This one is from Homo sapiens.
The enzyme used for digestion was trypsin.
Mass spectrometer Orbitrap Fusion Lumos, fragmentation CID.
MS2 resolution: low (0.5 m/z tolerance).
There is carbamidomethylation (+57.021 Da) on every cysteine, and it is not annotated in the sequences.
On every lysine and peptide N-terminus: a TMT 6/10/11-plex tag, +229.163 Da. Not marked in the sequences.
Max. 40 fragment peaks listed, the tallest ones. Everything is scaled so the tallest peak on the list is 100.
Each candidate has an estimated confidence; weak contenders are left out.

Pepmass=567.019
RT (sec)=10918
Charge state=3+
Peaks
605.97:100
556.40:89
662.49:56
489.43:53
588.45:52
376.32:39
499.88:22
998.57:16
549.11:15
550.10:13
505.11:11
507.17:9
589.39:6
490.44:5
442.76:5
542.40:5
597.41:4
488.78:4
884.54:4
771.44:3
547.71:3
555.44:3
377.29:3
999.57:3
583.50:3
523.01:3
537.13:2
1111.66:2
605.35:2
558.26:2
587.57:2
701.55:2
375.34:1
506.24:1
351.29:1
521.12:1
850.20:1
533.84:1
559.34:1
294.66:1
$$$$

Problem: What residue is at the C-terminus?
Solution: K, lysine.

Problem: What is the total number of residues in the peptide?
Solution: It contains 11 residues.

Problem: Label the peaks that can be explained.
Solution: 376.32 (y1); 489.43 (y2); 588.45 (y3); 701.55 (y4); 771.44 (b5); 884.54 (b6); 442.76 (b6^2); 998.57 (b7); 499.88 (b7^2); 1111.66 (b8); 556.40 (b8^2); 605.97 (b9^2); 662.49 (b10^2); 490.44 (y2 13C); 589.39 (y3 13C); 999.57 (b7 13C)

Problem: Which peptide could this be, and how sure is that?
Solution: LDTPDINIVLK
Estimated probability: 99%